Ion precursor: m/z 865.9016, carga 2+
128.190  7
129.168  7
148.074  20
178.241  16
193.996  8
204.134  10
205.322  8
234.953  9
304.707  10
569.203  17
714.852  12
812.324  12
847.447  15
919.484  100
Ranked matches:
1) [Acetyl]-MEHEKDPGWQYLR, probability 90%
Modified residues: acetylation on the N-terminus; Error: +0.2 ppm; Explained intensity: 56%; Bonds covered: 3 of 12; From protein: Myosin-4 (unc-54, P02566); Position in protein: 1-13; Organism: Caenorhabditis elegans; Order taken from the database: M1-E2, H3-E4, K5-D6, P7-R13
What each peak is:
| m/z | ion |
|---|---|
| 569.20 | b_4 |
| 714.85 | y_11(2+) |
| 812.32 | b_6 |
| 919.48 | y_7 |

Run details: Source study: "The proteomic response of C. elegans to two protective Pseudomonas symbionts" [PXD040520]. organism=Caenorhabditis elegans. Recorded for this sample: material: whole body; genotype: wild type; treatment: Escherichia coli OP50 (control); time: 12 h post L4 (young adult); medium: peptone-free medium plates. Protein cleavage by trypsin. Spectra from Orbitrap Fusion Lumos, fragmentation method HCD.